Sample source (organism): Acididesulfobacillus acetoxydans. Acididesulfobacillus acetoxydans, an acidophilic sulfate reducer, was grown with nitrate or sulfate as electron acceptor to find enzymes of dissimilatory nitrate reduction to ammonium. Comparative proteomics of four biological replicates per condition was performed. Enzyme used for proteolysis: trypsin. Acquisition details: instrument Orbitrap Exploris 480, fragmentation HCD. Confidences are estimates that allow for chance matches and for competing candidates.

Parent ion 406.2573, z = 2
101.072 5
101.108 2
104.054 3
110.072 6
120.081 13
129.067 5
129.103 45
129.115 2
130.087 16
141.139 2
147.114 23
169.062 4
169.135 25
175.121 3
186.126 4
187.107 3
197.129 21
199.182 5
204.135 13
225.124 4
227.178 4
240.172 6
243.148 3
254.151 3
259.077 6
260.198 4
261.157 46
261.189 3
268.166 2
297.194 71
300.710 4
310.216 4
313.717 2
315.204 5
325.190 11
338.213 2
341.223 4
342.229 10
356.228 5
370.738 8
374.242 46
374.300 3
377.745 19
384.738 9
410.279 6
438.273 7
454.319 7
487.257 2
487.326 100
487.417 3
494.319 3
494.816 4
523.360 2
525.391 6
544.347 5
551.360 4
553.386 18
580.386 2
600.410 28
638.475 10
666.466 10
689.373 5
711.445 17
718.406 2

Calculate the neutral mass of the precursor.
810.500 Da. Working: subtract the proton mass 1.00728 from the m/z, then multiply by 2.

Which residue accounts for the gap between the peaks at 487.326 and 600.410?
The residue mass of leucine or isoleucine (L/I) is 113.084, which matches the gap of 113.084.

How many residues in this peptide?
Number of residues: 9.

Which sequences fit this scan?
#1 GAT(-18.01)ILLGGK: 0.90

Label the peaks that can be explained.
mz,ion
147.114,y1+
204.135,y2+
261.157,y3+
374.242,y4+
487.326,y5+
600.410,y6+
300.710,y6++
342.229,y7++
377.745,y8++
129.067,b2+
325.190,b4+
438.273,b5+
551.360,b6+
129.103,y1-H2O+
130.087,y1-NH3+
186.126,y2-H2O+
187.107,y2-NH3+
243.148,y3-H2O+
101.072,a2+
297.194,a4+
410.279,a5+
523.360,a6+
169.135,int(T(-18.01)I-CO)
197.129,int(T(-18.01)I)
199.182,int(IL-CO)
227.178,int(IL)
268.166,int(AT(-18.01)I)
310.216,int(T(-18.01)IL)
341.223,int(LLGG)
101.108,K immonium

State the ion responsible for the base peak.
The ion y5+ accounts for m/z 487.326: the last 5 residues (LLGGK), charge 1+.

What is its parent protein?
Sulfite reductase (NADPH) (DEACI_0668, A0A8S0W6P1), residues 297 to 305.